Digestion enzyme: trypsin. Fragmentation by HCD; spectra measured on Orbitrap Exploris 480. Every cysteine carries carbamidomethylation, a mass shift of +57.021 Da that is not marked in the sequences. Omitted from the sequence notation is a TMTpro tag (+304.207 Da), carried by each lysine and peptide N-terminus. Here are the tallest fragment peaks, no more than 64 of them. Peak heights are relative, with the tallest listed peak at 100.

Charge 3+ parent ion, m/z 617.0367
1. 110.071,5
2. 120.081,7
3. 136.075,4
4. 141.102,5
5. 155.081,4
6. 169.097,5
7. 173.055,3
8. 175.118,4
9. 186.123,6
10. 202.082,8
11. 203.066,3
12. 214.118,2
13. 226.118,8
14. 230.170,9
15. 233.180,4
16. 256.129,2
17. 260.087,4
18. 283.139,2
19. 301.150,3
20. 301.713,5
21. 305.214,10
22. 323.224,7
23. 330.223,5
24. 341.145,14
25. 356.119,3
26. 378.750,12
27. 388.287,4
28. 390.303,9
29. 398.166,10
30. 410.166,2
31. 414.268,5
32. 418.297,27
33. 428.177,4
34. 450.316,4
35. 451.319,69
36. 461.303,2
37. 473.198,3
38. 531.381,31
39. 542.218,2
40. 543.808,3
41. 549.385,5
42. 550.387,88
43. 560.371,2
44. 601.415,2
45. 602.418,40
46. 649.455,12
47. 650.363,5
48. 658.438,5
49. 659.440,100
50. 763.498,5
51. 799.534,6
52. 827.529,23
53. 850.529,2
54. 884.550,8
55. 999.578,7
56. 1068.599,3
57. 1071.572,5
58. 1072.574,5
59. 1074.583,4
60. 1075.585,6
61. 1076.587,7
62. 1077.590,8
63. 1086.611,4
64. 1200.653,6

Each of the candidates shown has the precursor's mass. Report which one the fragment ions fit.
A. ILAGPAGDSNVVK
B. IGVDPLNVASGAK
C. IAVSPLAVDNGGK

A = ILAGPAGDSNVVK. The b and y ion matches total 14 for A, 2 for B and 2 for C.

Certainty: 99%
Marked peaks: 141.10 -> internal PA-CO; 155.08 -> internal GP; 169.10 -> internal PA; 173.06 -> internal GD; 186.12 -> internal NV-CO; 202.08 -> internal SN; 203.07 -> internal DS; 214.12 -> internal NV; 226.12 -> internal AGP; 260.09 -> internal GDS; 283.14 -> internal GPAG; 301.15 -> internal SNV; 305.21 -> whole tag; 341.15 -> internal PAGD; 390.30 -> a1; 418.30 -> b1; 428.18 -> internal PAGDS; 451.32 -> y1; 531.38 -> b2; 542.22 -> internal PAGDSN; 550.39 -> y2; 602.42 -> b3; 649.46 -> y3; 659.44 -> b4; 763.50 -> y4; 799.53 -> a6; 827.53 -> b6; 850.53 -> y5; 884.55 -> b7; 999.58 -> b8; 1068.60 -> b9-H2O; 1076.59 -> y8-NH3; 1077.59 -> y8-NH3 13C; 1086.61 -> b9; 1200.65 -> b10